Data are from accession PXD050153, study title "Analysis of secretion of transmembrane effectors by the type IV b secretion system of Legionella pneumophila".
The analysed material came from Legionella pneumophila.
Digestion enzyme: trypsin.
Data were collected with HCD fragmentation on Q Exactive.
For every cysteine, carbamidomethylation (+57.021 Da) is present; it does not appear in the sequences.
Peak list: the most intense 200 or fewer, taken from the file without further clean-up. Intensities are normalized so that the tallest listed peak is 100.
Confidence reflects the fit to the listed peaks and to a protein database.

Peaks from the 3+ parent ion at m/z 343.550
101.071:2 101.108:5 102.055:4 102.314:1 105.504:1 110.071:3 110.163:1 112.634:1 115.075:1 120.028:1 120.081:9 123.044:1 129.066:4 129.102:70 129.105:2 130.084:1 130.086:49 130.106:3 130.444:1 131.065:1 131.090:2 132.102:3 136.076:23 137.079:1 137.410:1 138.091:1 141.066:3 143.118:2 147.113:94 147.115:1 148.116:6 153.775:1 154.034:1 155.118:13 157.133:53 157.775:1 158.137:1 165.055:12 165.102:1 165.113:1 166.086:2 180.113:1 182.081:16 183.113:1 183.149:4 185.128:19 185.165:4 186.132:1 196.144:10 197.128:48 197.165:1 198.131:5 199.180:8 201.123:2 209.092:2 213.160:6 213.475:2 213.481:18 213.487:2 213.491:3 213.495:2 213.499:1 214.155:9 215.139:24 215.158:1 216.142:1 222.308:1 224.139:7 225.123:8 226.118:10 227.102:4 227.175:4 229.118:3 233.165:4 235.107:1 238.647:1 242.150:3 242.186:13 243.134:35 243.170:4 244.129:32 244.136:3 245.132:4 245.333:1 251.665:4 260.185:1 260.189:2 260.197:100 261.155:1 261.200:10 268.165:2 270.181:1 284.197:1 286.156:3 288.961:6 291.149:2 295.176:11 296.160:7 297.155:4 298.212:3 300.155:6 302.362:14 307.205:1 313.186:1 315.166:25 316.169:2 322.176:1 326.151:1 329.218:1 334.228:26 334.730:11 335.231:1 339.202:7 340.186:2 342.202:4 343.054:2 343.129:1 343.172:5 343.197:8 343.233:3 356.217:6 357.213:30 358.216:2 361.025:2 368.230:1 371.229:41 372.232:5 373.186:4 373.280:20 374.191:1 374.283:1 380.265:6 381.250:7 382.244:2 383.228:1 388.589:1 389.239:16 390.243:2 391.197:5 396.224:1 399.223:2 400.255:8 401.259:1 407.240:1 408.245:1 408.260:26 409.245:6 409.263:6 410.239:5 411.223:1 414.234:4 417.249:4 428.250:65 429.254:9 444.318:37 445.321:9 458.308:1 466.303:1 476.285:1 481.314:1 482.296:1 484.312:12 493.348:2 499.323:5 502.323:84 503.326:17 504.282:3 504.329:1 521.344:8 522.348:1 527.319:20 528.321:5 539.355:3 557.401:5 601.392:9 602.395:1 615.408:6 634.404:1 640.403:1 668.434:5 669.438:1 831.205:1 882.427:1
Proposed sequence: KDIAVLEIK
Confidence: high
Mods: none | Chemical formula: C47H85N11O14 | Monoisotopic mass: 1027.6277 Da | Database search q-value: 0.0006 | Neutral mass: 1027.628 Da | Order not shown by the fragments: K1-D2
Ion assignments: 101.108: a1 | 102.055: Imm-E | 129.102: y1-H2O | 130.086: y1-NH3 | 147.113: y1 | 148.116: y1 iso1 | 157.133: int. IA-CO | 158.137: int. IA-CO iso1 | 185.128: int. IA | 185.165: int. VL-CO | 186.132: int. IA iso1 | 201.123: int. DI-CO | 213.160: int. VL | 215.139: int. LE-CO | 216.142: int. LE-CO iso1 | 225.123: int. LE-H2O | 226.118: b2-H2O | 227.102: b2-NH3 | 229.118: int. DI | 242.186: y2-H2O | 243.134: int. LE | 243.170: y2-NH3 | 244.129: b2 | 244.136: int. LE iso1 | 245.132: b2 iso1 | 251.665: y4^2+ | 260.197: y2 | 261.200: y2 iso1 | 284.197: int. IAV | 300.155: int. DIA | 329.218: a3 | 339.202: b3-H2O | 340.186: b3-NH3 | 342.202: int. VLE | 356.217: int. LEI | 357.213: b3 | 358.216: b3 iso1 | 371.229: y3-H2O | 372.232: y3-H2O iso1 | 389.239: y3 | 390.243: y3 iso1 | 399.223: int. DIAV | 400.255: a4 | 401.259: a4 iso1 | 410.239: b4-H2O | 411.223: b4-NH3 | 428.250: b4 | 429.254: b4 iso1 | 484.312: y4-H2O | 499.323: a5 | 502.323: y4 | 503.326: y4 iso1 | 504.329: y4 iso2 | 527.319: b5 | 528.321: b5 iso1 | 601.392: y5 | 602.395: y5 iso1 | 640.403: b6